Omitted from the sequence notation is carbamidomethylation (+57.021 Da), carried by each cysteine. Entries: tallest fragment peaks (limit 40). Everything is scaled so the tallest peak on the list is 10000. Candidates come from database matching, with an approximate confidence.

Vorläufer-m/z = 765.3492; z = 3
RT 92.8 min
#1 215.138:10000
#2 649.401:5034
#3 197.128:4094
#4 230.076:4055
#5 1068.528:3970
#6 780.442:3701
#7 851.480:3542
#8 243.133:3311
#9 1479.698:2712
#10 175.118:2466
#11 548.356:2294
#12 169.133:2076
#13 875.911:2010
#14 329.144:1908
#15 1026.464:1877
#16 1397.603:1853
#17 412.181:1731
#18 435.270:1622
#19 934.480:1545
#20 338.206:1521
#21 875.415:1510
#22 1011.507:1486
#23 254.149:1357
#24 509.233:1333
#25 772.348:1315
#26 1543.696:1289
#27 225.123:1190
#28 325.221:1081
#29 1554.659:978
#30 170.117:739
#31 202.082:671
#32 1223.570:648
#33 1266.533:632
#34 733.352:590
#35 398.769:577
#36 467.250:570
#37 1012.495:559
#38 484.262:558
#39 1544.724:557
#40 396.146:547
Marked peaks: {"y1": 175.118, "a2": 215.138, "b2-H2O": 225.123, "b2": 243.133, "b3-H2O": 338.206, "y3": 435.270, "b4-H2O": 467.250, "internal-LEEH": 509.233, "y4": 548.356, "y5": 649.401, "b6-H2O": 733.352, "y13^2+": 772.348, "y6": 780.442, "y7": 851.480, "y8": 1011.507, "y17^2+": 1026.464, "y9": 1068.528, "y13": 1543.696}
Peptide call: EILEEHPM[Oxidation]CAGCAMTLFIR
Reliability: 90%
PTMs: oxidation on M8; Molecular formula: C97H156N26O30S4; Theoretical neutral mass: 2293.0364 Da; Error: -4.6 ppm; Order not fixed by the main ion series: E1-I2, L3-H6, P7-A10, F17-I18

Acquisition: Organism: Nitrospira marina Nb-295. Recorded for this sample: strain: Nb-295; material: cells. The proteins were cleaved with trypsin. MS/MS acquired on Q Exactive.